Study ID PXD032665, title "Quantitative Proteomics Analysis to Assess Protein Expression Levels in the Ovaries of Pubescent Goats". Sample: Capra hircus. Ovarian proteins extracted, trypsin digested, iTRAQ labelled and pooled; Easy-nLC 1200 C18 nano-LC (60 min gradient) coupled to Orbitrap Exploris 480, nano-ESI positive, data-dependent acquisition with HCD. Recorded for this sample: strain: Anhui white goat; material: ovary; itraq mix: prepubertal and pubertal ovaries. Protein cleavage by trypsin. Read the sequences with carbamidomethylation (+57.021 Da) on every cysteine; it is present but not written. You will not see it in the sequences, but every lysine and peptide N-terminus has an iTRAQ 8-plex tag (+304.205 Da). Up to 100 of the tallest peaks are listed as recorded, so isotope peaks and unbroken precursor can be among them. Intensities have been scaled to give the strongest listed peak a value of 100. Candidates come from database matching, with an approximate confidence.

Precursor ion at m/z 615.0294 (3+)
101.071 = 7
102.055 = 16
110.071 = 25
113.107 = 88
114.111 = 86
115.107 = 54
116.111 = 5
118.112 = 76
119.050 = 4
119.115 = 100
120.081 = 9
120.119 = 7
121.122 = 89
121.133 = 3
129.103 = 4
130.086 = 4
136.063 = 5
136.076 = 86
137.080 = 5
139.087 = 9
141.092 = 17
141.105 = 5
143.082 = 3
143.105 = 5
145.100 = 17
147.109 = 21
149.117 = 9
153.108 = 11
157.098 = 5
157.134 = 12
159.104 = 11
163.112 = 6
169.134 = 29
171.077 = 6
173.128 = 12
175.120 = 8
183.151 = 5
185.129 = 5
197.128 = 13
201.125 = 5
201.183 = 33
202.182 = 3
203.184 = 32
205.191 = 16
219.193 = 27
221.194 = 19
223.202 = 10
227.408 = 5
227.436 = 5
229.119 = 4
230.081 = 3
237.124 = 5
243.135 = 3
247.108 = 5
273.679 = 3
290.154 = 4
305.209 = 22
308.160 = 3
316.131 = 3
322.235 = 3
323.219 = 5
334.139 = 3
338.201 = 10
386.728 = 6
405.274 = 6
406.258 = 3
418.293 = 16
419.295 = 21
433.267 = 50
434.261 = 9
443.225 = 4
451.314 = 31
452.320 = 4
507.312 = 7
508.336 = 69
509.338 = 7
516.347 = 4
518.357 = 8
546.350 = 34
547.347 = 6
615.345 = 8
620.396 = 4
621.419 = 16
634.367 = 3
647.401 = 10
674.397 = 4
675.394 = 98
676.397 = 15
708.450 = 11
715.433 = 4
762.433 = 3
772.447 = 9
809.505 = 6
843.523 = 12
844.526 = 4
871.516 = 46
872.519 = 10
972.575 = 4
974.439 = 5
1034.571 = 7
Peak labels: y1 +K = 451.314, y2 +G = 508.336, y3 +L = 621.419, y4 +S = 708.450, y5 +T = 809.505, b1 +Q = 433.267, b2 +L = 546.350, b3 +E = 675.394, b4 +P = 772.447, b5 +V = 871.516, b6 +Y = 1034.571, a1 = 405.274, a2 = 518.357, a3 = 647.401, a5 = 843.523, internal PV-CO = 169.134, internal PV = 197.128, imm. Q = 101.071, imm. E = 102.055, imm. Y = 136.076, tag ion = 305.209, reporter = 113.107, reporter = 114.111, reporter = 115.107, reporter = 116.111, reporter = 118.112, reporter = 119.115, reporter = 120.119, reporter = 121.122, imm. Y 13C = 137.080, y1 13C = 452.320, y2 13C = 509.338, b3 13C = 676.397, a5 13C = 844.526, b5 13C = 872.519
Top hit: QLEPVYTSLGK - 0.99
Mods: only the fixed ones; Theoretical neutral mass: 1842.0712 Da; Cleavages seen: 10 of 10; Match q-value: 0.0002; Stretches of unproven order: none